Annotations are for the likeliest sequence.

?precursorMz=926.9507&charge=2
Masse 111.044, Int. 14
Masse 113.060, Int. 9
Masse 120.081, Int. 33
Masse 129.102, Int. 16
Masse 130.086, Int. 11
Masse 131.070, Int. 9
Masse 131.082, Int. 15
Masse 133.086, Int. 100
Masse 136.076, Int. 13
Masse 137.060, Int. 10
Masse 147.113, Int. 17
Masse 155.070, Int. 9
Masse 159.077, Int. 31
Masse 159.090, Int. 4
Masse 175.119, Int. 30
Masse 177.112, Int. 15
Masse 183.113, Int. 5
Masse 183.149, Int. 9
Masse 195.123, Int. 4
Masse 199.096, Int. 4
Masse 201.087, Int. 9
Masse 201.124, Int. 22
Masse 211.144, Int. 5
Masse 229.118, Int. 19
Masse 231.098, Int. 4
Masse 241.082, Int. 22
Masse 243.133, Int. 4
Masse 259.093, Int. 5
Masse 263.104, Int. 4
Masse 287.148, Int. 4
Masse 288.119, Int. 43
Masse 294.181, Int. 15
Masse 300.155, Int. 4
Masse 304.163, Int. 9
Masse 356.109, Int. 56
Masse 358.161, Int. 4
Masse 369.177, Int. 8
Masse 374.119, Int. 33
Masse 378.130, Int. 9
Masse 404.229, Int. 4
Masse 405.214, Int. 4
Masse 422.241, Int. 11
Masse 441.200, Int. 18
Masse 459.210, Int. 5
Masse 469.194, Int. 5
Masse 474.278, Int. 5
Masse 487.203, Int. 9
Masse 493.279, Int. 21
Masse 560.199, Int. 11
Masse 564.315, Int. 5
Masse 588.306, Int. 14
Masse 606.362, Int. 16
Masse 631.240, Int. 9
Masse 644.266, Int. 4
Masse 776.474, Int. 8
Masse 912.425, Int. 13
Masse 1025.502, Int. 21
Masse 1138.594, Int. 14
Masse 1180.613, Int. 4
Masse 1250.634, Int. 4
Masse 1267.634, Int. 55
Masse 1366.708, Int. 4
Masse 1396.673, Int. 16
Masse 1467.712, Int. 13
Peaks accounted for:
* 147.113 = y1 +K
* 294.181 = y2 +F
* 422.241 = y3 +Q
* 493.279 = y4 +A
* 606.362 = y5 +L
* 1180.613 = y10
* 1267.634 = y11 +S
* 1366.708 = y12 +V
* 259.093 = b2 +EE
* 374.119 = b3 +D
* 487.203 = b4 +I
* 129.102 = y1-H2O
* 130.086 = y1-NH3
* 404.229 = y3-H2O
* 405.214 = y3-NH3
* 241.082 = b2-H2O
* 356.109 = b3-H2O
* 469.194 = b4-H2O
* 231.098 = a2
* 459.210 = a4
* 358.161 = internal EDI
* 120.081 = immonium F
* 159.090 = immonium W
Rank 1: EEDIVSAW(+15.99)DSVLAQFK (confidence 65%)
Measured neutral mass: 1851.887 Da

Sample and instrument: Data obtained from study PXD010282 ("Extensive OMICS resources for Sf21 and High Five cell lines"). The study's record names Spodoptera frugiperda and Trichoplusia ni. Experimental condition: strain: Sf21; material: cells; extract: tryptic peptides, high pH reversed-phase prefractionated; method: MaxQuant Andromeda peak list, HCD FTMS. Cleavage enzyme: trypsin. Where isotope peaks gave a fragment's charge, it was converted to its singly charged m/z.